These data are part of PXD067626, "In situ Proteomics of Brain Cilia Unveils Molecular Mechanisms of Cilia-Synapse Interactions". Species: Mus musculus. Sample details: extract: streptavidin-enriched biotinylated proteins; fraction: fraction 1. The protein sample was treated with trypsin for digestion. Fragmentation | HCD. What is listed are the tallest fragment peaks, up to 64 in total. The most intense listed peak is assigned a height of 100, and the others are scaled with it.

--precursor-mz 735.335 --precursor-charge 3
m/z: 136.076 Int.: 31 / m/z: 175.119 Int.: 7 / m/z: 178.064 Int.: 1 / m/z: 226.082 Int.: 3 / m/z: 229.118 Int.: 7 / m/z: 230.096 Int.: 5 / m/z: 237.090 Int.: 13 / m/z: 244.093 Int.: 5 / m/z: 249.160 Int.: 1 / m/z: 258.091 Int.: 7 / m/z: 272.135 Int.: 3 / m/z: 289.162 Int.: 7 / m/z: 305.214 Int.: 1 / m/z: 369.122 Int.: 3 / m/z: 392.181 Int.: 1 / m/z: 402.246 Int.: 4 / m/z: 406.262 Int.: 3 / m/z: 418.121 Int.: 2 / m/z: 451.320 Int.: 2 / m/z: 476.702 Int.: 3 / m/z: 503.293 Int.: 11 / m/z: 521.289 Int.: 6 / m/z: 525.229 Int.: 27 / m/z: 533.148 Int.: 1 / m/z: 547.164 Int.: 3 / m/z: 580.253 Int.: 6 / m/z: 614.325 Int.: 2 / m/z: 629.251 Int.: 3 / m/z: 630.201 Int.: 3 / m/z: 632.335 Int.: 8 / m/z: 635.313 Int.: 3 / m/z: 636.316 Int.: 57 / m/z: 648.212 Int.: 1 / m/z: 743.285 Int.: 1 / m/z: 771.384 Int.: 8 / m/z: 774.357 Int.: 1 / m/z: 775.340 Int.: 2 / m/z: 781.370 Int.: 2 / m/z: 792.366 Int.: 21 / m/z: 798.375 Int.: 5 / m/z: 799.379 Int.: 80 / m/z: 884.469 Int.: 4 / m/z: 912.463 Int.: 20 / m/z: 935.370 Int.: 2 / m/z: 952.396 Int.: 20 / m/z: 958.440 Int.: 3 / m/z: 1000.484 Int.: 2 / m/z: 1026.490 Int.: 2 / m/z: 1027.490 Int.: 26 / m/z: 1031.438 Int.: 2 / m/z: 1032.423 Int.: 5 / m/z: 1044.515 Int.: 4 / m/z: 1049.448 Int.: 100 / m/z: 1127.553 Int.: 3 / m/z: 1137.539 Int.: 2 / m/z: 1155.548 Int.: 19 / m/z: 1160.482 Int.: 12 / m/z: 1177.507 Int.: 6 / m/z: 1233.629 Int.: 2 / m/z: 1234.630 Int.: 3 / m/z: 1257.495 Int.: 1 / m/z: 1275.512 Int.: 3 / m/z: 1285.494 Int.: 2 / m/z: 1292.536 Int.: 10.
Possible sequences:
1. [+304.2071]-TDDYLDQPC[+57.0215]C[+57.0215]ETINR (99%)
Formula: C84[13C]7H143N23[15N]2O34S2 | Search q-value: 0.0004 | Precursor neutral mass: 2202.983 Da
Annotated peaks:
m/z: 136.076 Int.: 31 imm. Y / m/z: 175.119 Int.: 7 y1 / m/z: 178.064 Int.: 1 unknown / m/z: 226.082 Int.: 3 unknown / m/z: 229.118 Int.: 7 int. LD / m/z: 230.096 Int.: 5 int. PC[+57.0215]-CO / m/z: 237.090 Int.: 13 unknown / m/z: 244.093 Int.: 5 int. DQ / m/z: 249.160 Int.: 1 unknown / m/z: 258.091 Int.: 7 int. PC[+57.0215] / m/z: 272.135 Int.: 3 y2-NH3 / m/z: 289.162 Int.: 7 y2 / m/z: 305.214 Int.: 1 whole tag / m/z: 369.122 Int.: 3 unknown / m/z: 392.181 Int.: 1 int. DYL / m/z: 402.246 Int.: 4 y3 / m/z: 406.262 Int.: 3 b1 / m/z: 418.121 Int.: 2 int. PC[+57.0215]C[+57.0215] / m/z: 451.320 Int.: 2 unknown / m/z: 476.702 Int.: 3 y7^2 / m/z: 503.293 Int.: 11 y4 / m/z: 521.289 Int.: 6 b2 / m/z: 525.229 Int.: 27 y8^2 / m/z: 533.148 Int.: 1 unknown / m/z: 547.164 Int.: 3 int. PC[+57.0215]C[+57.0215]E / m/z: 580.253 Int.: 6 y9-H2O^2 / m/z: 614.325 Int.: 2 y5-H2O / m/z: 629.251 Int.: 3 unknown / m/z: 630.201 Int.: 3 unknown / m/z: 632.335 Int.: 8 y5 / m/z: 635.313 Int.: 3 unknown / m/z: 636.316 Int.: 57 b3 / m/z: 648.212 Int.: 1 int. PC[+57.0215]C[+57.0215]ET / m/z: 743.285 Int.: 1 unknown / m/z: 771.384 Int.: 8 a4 / m/z: 774.357 Int.: 1 y6-H2O / m/z: 775.340 Int.: 2 y6-NH3 / m/z: 781.370 Int.: 2 b4-H2O / m/z: 792.366 Int.: 21 y6 / m/z: 798.375 Int.: 5 unknown / m/z: 799.379 Int.: 80 b4 / m/z: 884.469 Int.: 4 a5 / m/z: 912.463 Int.: 20 b5 / m/z: 935.370 Int.: 2 y7-NH3 / m/z: 952.396 Int.: 20 y7 / m/z: 958.440 Int.: 3 unknown / m/z: 1000.484 Int.: 2 unknown / m/z: 1026.490 Int.: 2 unknown / m/z: 1027.490 Int.: 26 b6 / m/z: 1031.438 Int.: 2 y8-H2O / m/z: 1032.423 Int.: 5 y8-NH3 / m/z: 1044.515 Int.: 4 unknown / m/z: 1049.448 Int.: 100 y8 / m/z: 1127.553 Int.: 3 a7 / m/z: 1137.539 Int.: 2 b7-H2O / m/z: 1155.548 Int.: 19 b7 / m/z: 1160.482 Int.: 12 y9-NH3 / m/z: 1177.507 Int.: 6 y9 / m/z: 1233.629 Int.: 2 unknown / m/z: 1234.630 Int.: 3 unknown / m/z: 1257.495 Int.: 1 unknown / m/z: 1275.512 Int.: 3 y10-NH3 / m/z: 1285.494 Int.: 2 unknown / m/z: 1292.536 Int.: 10 y10.